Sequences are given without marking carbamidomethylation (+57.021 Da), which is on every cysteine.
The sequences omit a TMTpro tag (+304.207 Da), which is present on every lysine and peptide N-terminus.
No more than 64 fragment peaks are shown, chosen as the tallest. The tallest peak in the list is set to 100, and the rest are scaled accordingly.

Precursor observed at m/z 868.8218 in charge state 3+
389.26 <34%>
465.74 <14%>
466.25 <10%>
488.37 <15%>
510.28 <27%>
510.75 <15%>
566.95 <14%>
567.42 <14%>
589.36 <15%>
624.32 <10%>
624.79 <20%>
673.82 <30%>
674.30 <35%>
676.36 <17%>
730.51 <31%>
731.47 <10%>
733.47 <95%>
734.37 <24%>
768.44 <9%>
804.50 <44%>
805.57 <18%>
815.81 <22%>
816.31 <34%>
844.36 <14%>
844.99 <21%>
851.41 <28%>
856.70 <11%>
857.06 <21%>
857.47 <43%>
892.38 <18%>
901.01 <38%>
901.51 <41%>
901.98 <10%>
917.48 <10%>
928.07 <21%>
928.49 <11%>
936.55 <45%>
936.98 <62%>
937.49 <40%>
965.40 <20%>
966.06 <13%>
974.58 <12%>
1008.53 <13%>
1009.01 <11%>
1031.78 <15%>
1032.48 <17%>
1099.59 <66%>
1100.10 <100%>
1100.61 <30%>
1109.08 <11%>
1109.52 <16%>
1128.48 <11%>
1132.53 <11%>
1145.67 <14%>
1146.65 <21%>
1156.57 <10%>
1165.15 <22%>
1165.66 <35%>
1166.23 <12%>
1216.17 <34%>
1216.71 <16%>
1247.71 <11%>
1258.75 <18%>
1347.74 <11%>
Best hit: SGVDLTAALDVLNGGLAGSTVLTR [confident, 99%]
Calculated mass: 2603.4455 Da
Source protein: 2-hydroxy-3-oxopropionate reductase (KY5_6538c, A0A291QJ68)
Neutral mass: 2603.444 Da
Order not fixed by the main ion series: S1-L9
Fragment annotation: 389.26 -> y3 | 488.37 -> y4 | 589.36 -> y5 | 676.36 -> y6 | 730.51 -> b12(2+) | 733.47 -> y7 | 734.37 -> y7+i | 804.50 -> y8 | 805.57 -> y8+i | 816.31 -> b14(2+) | 844.36 -> b15(2+) | 901.01 -> b16(2+) | 917.48 -> y9 | 936.98 -> b17(2+) | 965.40 -> b18(2+) | 974.58 -> y10 | 1008.53 -> b19(2+) | 1031.78 -> y11 | 1099.59 -> b21-H2O(2+) | 1109.08 -> b21(2+) | 1132.53 -> b9 | 1145.67 -> y12 | 1165.15 -> b22(2+) | 1216.17 -> b23(2+) | 1247.71 -> b10 | 1258.75 -> y13

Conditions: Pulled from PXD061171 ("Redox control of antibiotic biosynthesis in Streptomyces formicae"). Species: Streptomyces formicae. Sample details: material: whole-cell biomass; medium: SFM agar; time: 5 days growth. Digestion of the proteins employed trypsin. Precursors were fragmented using CID; instrument: Orbitrap Eclipse. Expect fragment mass errors of up to 0.5 m/z.